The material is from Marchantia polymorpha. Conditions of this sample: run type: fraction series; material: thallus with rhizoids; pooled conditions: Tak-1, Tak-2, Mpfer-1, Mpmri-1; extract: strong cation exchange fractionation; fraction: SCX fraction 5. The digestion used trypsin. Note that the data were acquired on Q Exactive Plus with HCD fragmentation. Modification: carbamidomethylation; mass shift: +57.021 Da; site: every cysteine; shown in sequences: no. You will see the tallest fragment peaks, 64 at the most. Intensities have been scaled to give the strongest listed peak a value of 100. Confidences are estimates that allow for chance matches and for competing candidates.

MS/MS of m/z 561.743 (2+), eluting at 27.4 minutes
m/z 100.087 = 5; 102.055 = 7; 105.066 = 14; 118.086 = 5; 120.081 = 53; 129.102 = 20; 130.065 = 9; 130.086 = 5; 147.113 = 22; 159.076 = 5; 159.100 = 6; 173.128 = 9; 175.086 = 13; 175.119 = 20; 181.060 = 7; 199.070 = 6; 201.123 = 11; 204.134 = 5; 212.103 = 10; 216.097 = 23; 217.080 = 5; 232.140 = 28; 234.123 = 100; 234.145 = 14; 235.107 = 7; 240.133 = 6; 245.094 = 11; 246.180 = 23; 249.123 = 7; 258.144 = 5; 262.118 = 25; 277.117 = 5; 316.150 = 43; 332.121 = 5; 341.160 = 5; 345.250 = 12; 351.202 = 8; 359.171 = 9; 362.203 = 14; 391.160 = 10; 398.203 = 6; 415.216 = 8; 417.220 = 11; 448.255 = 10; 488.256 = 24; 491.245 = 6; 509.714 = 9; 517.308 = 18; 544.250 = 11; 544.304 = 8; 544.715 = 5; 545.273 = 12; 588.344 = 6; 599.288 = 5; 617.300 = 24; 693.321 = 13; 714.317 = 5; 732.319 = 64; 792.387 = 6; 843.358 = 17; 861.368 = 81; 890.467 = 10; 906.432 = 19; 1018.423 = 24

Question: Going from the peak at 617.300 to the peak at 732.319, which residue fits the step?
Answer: Spacing 115.019 -> aspartate (D), residue mass 115.027.

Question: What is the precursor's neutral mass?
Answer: M = (m/z − 1.00728) × 2 = 1121.471 Da.

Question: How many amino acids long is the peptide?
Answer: It contains 9 residues.

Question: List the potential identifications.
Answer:
* NFEDEANQR (very strong)

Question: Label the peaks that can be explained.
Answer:
| m/z | ion |
|---|---|
| 175.12 | y1 |
| 417.22 | y3 |
| 488.26 | y4 |
| 617.30 | y5 |
| 732.32 | y6 |
| 861.37 | y7 |
| 262.12 | b2 |
| 391.16 | b3 |
| 599.29 | y5-H2O |
| 714.32 | y6-H2O |
| 843.36 | y7-H2O |
| 245.09 | b2-NH3 |
| 234.12 | a2 |
| 249.12 | internal-FE-CO |
| 277.12 | internal-FE |
| 102.06 | immonium E |
| 120.08 | immonium F |

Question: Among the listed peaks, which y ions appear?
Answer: y1, y3, y4, y5, y6 and y7.

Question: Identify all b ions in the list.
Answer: b2 and b3.